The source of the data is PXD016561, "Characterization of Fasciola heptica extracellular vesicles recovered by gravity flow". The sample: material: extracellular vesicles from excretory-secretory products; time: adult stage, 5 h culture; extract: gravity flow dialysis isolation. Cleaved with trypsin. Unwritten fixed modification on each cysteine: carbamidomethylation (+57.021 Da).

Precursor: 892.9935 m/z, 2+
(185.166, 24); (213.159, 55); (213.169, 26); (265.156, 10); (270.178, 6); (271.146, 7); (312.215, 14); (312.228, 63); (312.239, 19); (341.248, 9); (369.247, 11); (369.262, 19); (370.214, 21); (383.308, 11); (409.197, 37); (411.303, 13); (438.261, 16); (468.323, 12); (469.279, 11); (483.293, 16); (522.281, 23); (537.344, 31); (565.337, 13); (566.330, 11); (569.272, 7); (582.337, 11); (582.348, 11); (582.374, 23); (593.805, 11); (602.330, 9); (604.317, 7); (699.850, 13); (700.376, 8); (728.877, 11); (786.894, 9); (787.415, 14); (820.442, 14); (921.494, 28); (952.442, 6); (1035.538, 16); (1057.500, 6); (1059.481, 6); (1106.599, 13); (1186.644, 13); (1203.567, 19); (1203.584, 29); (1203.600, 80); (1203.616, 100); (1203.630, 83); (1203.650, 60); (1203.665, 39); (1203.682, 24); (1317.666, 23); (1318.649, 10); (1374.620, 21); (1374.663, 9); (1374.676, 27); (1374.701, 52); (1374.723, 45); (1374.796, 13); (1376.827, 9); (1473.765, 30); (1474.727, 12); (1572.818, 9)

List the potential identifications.
VIVVGNPANTNALIMMK - high

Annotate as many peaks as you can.
  185.166 a2
  213.159 b2
  312.228 b3
  409.197 y3
  411.303 b4
  468.323 b5
  522.281 y4
  565.337 b6-NH3
  569.272 internal PANTNA
  593.805 y11-NH3²⁺
  728.877 y14-NH3²⁺
  820.442 y7
  921.494 y8
  1035.538 y9
  1203.616 y11
  1317.666 y12
  1374.676 y13
  1473.765 y14
  1572.818 y15

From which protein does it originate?
Malate dehydrogenase (D915_004345, A0A2H1CF15), residues 125 to 141.

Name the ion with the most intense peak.
The signal at m/z 1203.616 is annotated y11: the last 11 residues (PANTNALIMMK), charge 1+.